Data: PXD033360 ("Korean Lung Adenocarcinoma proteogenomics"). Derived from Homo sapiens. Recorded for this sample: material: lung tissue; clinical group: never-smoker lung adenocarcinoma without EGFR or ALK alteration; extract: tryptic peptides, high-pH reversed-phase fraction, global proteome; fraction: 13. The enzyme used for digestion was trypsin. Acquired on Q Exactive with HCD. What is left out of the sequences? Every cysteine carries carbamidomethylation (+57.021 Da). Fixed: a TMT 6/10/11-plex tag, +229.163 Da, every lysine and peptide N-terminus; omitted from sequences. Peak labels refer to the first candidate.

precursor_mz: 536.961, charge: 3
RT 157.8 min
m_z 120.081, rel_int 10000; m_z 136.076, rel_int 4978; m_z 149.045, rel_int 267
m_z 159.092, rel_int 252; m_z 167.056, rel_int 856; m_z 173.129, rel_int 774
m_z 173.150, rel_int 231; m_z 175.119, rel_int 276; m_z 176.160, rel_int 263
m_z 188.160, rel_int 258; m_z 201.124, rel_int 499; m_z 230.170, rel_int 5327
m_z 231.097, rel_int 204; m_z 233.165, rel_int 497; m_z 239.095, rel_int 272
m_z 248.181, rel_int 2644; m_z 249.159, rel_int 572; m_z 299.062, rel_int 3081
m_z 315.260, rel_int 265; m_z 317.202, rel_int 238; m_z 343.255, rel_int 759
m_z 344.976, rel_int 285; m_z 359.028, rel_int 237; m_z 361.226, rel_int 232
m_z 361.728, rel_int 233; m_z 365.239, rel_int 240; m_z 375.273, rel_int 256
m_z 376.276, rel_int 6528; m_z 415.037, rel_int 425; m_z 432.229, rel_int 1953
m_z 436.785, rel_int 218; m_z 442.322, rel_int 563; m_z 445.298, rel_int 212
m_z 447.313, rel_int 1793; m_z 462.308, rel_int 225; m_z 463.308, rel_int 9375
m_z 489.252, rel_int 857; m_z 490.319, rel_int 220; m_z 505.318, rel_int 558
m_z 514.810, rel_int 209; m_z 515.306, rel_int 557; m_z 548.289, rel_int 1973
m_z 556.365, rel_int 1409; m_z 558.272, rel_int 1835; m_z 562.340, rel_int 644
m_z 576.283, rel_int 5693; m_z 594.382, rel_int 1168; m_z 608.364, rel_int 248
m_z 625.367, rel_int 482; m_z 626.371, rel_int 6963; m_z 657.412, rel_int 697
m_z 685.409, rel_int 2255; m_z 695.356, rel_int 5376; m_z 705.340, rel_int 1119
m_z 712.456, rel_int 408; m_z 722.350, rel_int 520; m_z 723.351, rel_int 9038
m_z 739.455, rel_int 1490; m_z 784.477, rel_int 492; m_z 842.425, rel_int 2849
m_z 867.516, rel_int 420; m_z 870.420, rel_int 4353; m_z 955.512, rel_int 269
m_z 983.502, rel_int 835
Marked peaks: imm F = 120.081 | imm Y = 136.076 | tag ion = 230.170 | b1 = 317.202 | y4-H2O²⁺ = 361.226 | y1 = 376.276 | b2 = 432.229 | y2-H2O = 445.298 | y2 = 463.308 | b3 = 489.252 | a4 = 548.289 | b4-H2O = 558.272 | b4 = 576.283 | y3-H2O = 608.364 | y3 = 626.371 | a5 = 695.356 | b5-H2O = 705.340 | b5 = 723.351 | y4 = 739.455 | a6 = 842.425 | b6 = 870.420 | a7 = 955.512 | b7 = 983.502
Best match: SDGSFFLYSK (firm, 99%)
Modifications: only the fixed ones; Calculated monoisotopic mass: 1607.8601 Da; Explained intensity: 76%; Bond coverage: 9 of 9; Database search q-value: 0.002; Measured neutral mass: 1607.861 Da; Termini: one end was not made by the enzyme; Order taken from the database: none